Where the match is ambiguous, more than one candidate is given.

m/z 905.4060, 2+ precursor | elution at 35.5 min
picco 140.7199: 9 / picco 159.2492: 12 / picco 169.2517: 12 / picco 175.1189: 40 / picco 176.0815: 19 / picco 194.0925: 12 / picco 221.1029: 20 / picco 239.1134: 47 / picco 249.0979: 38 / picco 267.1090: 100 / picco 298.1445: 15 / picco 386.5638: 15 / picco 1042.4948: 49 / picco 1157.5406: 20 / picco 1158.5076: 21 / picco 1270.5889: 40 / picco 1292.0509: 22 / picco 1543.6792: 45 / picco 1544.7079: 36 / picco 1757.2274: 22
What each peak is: 175.1189: y1 | 239.1134: a2 | 249.0979: b2-H2O | 267.1090: b2 | 1042.4948: y9 | 1157.5406: y10 | 1270.5889: y11 | 1543.6792: y14
Putative IDs:
1. HETGDIDQFSYGVADR (prob. 90%)
Monoisotopic mass: 1808.7966 Da
Bond coverage: 5 of 15
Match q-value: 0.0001
Source protein: Glutamine synthetase (MMYC01_200251, A0A175WHV6)
Position in protein: 311-326
Protein's organism: Madurella mycetomatis

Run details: The sample material stems from Madurella mycetomatis. Mycelia grown 7 days in iron-deplete medium, ground in liquid nitrogen, SDS lysis, FASP tryptic digest; 250 ng peptides on Dionex RSLCnano with Q Exactive, 2 h 13 min gradient, Top15 DDA; Proteome Discoverer search. Recorded for this sample: strain: MM55; material: mycelia; treatment: iron limitation; time: 7 days; medium: iron-deplete yeast nitrogen base with glucose and glutamine, pH 6.5; extract: SDS lysate, FASP tryptic digest. Proteolysis: trypsin. Instrument used: Q Exactive. Fragmentation used: HCD.